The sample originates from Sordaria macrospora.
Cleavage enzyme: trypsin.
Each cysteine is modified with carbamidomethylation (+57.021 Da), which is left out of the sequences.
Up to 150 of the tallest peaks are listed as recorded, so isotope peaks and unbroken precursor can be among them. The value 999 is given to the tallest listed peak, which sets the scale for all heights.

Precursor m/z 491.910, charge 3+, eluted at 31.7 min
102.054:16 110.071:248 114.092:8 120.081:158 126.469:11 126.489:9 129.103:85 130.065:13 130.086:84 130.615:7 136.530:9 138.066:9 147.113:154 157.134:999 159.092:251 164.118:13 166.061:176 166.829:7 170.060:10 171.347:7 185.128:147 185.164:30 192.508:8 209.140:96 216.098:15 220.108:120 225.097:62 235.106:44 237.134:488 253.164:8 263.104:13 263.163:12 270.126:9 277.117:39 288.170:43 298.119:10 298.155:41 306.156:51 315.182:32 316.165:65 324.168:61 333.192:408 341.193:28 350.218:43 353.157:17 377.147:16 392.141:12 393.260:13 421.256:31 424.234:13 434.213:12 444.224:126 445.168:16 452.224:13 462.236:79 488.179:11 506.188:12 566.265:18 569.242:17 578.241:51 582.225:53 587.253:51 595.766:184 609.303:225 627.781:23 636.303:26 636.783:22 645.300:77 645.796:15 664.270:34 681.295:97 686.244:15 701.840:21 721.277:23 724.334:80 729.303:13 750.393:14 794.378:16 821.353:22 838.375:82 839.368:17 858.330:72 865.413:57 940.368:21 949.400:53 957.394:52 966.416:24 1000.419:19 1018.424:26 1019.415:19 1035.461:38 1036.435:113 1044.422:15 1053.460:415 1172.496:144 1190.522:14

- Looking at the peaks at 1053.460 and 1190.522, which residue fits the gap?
  The difference is 137.062, which corresponds to histidine (H), residue mass 137.059.

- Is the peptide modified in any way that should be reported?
  The answer is no.

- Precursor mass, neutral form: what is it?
  It comes to 1472.708 Da, via (m/z − 1.00728) × 3.

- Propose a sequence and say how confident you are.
  AIVHSQNDFEWK
P(correct): 99%

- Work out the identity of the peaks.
  immonium E at 102.05, immonium H at 110.07, immonium F at 120.08, y1-H2O at 129.10, y1-NH3 at 130.09, y1 at 147.11, a2 at 157.13, immonium W at 159.09, b2 at 185.13, internal-VH-CO at 209.14, internal-SQ at 216.10, internal-HS at 225.10, internal-DF-CO at 235.11, internal-VH at 237.13, internal-DF at 263.10, internal-FE at 277.12, internal-VHS-H2O at 306.16, y2-H2O at 315.18, y2-NH3 at 316.17, internal-VHS at 324.17, y2 at 333.19, internal-IVH at 350.22, internal-HSQ at 353.16, internal-NDF at 377.15, a4 at 393.26, b4 at 421.26, y3-H2O at 444.22, internal-SQND at 445.17, internal-VHSQ at 452.22, y3 at 462.24, internal-NDFE at 506.19, y9-NH3(2+) at 587.25, y9(2+) at 595.77, y4 at 609.30, y10-NH3(2+) at 636.78, y10(2+) at 645.30, y10(2+) 13C at 645.80, y11(2+) at 701.84, y5 at 724.33, b7 at 750.39, y6-NH3 at 821.35, y6 at 838.38, b8 at 865.41, y7-NH3 at 949.40, y8-H2O at 1035.46, y8-NH3 at 1036.44, y8 at 1053.46, y9 at 1190.52

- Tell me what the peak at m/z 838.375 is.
  The ion at m/z 838.375 is y6, corresponding to the last 6 residues (NDFEWK), charge 1+.